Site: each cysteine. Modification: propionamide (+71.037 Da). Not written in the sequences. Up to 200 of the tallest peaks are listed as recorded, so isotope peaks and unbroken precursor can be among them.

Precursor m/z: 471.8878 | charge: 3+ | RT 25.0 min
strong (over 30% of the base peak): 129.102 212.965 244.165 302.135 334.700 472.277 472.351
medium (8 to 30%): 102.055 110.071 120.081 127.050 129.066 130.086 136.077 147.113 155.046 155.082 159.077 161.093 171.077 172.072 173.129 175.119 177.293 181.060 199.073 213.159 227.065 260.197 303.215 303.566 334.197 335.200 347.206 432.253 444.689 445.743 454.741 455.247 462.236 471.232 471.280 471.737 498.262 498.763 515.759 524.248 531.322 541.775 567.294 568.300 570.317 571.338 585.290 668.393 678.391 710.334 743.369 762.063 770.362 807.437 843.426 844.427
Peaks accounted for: 175.119 y1; 303.215 y2; 432.253 y3; 531.322 y4; 678.391 y5; 807.437 y6; 454.741 y7²⁺; 498.262 y8²⁺; 541.775 y9²⁺; 585.290 y10²⁺; 445.743 y7-H2O²⁺; 227.065 b2-H2O; 102.055 a1; 120.081 immonium F; 455.247 y7²⁺ M+1; 498.763 y8²⁺ M+1
Proposed sequence: EDSSSTEFVEKR (confident, 99%)
Modifications: none; Elemental formula: C58H92N16O25; Precursor mass error: -0.3 ppm; Matched intensity: 24%; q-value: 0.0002; Protein match: Sorting nexin-2 (SNX2, Q2TBW7); Protein's organism: Bos taurus; Measured neutral mass: 1412.642 Da; Residues the ladder does not order: E1-D2

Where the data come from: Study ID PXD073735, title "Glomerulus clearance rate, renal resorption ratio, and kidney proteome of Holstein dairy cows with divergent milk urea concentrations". Sample species: Bos taurus. The protease here was trypsin. Mass spectrometer used: Q Exactive HF.